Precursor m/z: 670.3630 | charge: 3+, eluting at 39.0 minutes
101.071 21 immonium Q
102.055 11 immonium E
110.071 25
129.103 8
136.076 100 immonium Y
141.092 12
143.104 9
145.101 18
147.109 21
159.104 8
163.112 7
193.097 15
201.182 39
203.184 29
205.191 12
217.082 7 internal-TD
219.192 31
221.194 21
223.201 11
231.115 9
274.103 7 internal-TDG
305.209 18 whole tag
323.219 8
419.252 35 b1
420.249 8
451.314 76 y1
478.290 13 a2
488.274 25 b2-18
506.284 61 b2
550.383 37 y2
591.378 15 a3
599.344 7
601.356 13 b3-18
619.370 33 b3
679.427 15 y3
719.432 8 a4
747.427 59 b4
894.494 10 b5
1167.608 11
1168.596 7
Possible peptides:
1. [+304.2054]-NSIQFTDGYEVK[+304.2054]: 0.99
Chemical formula: C76[13C]14H141N21[15N]2O28; Monoisotopic mass: 2008.0727 Da; Mass error: -2.7 ppm; Bonds covered: 8 of 11; From protein: Ribosomal protein S6 kinase (RPS6KA3, A0A452FNF2); Organism: Capra hircus; Precursor neutral mass: 2008.067 Da

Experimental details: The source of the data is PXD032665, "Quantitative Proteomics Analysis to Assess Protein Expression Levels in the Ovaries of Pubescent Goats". Sampled organism(s): Capra hircus. Conditions of this sample: strain: Anhui white goat; material: ovary; itraq mix: prepubertal and pubertal ovaries. Enzyme: trypsin. What were the spectra measured on? Q Exactive HF.